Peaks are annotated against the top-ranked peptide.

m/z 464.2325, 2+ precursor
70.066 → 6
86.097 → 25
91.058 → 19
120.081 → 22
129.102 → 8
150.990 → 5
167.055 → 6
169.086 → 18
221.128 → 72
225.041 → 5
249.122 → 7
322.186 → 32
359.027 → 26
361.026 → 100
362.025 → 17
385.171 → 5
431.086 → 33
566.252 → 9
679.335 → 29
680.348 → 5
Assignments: 322.186 y2; 566.252 y4; 679.335 y5; 249.122 b2; 221.128 a2; 86.097 immonium L/I; 120.081 immonium F
Candidate: TFLEDFR
How sure: good, 95%
Mods: none
Chemical formula: C43H62N10O13
Error: +0.7 ppm
Bonds covered: 3 of 6
Order taken from the database: T1-F2, E4-D5, F6-R7

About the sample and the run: The sample derives from Saccharomyces cerevisiae. Sample conditions: material: whole cell lysate, affinity pulldown eluate; medium: YPD; time: mid-exponential phase. Protease for the digest: trypsin. Instrument for these spectra: Q Exactive.